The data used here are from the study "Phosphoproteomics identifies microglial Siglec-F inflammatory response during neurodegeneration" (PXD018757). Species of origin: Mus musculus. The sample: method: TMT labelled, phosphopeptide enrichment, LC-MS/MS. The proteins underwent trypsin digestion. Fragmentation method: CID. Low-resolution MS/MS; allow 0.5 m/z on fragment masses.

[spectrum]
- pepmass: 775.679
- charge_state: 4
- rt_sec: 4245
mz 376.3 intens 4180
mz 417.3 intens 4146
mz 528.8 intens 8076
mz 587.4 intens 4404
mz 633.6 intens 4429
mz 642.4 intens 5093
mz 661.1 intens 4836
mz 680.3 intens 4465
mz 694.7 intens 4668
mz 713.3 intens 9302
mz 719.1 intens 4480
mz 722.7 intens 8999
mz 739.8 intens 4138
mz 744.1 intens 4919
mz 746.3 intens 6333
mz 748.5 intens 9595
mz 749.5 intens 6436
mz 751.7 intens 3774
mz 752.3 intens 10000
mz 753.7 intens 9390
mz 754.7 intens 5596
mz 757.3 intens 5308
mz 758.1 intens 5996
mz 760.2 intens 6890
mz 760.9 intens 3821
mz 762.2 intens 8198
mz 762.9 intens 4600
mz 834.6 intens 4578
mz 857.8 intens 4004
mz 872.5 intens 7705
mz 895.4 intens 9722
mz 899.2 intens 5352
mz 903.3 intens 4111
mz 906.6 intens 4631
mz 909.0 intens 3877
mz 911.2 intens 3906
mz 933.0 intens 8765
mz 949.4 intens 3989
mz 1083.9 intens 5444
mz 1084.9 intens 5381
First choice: (tmt)-VDK(tmt)GVVPLAGTDGETTTQGLDGLLER (90%)
Calculated mass: 3098.6865 Da
Bonds covered: 7 of 25
Protein: Fructose-bisphosphate aldolase C (Aldoc, P05063)
Observed mass: 3098.687 Da
Peaks accounted for: 417.3 y3 | 528.8 b6++ | 587.4 y5 | 748.5 b11++ | 834.6 b13++ | 872.5 y8 | 899.2 b14++